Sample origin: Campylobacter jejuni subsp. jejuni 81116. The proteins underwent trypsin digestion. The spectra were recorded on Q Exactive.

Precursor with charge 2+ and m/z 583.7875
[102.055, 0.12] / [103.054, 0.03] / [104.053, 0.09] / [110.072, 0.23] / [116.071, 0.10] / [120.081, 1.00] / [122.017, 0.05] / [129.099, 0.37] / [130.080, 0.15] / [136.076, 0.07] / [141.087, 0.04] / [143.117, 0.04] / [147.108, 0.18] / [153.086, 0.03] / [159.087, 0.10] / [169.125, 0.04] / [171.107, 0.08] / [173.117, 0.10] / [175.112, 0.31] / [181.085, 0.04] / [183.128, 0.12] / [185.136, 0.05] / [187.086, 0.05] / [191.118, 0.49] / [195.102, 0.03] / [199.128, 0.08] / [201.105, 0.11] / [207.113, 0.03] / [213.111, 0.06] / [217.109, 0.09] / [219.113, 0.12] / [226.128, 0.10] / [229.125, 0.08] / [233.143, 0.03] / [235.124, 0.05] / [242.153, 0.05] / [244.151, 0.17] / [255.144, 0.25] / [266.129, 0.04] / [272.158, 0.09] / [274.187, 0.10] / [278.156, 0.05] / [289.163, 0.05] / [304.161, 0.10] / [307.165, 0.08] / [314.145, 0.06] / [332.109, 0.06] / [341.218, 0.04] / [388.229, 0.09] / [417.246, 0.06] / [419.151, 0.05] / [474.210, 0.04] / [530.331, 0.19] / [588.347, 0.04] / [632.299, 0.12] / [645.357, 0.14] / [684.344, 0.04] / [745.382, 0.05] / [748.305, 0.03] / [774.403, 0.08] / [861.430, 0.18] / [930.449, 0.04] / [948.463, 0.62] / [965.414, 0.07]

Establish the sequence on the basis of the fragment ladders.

The 2+ precursor ion, m/z 583.7875, has neutral mass 1165.560 Da.

y ions: C-terminus first, starting mass water plus a proton (19.018):
y2 304.161: +285.143 = a gap consistent with E + R, or V + W
y3 417.246: +113.085 = L/I
y4 530.331: +113.085 = L/I
y5 645.357: +115.026 = D
y6 774.403: +129.046 = E
y7 861.430: +87.027 = S
y8 948.463: +87.033 = S
From the last y ion to the whole peptide (MH+): 218.10 = a gap consistent with A + F

That gives [218.10 Da]SSEDLL[285.143 Da]; these steps do not settle the rest. I and L are not distinguished.

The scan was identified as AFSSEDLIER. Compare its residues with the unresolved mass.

218.10 = AF (calculated 218.106)
285.143 = ER (calculated 285.144)
The whole peptide comes to 1165.562 Da, against 1165.560 measured.

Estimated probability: 99%
Marked peaks: y2+ = 304.161 | y3+ = 417.246 | y4+ = 530.331 | y5+ = 645.357 | y6+ = 774.403 | y7+ = 861.430 | y8+ = 948.463 | b2+ = 219.113 | y8-H2O+ = 930.449 | b2-H2O+ = 201.105 | a2+ = 191.118 | int SED = 332.109 | imm E = 102.055 | imm F = 120.081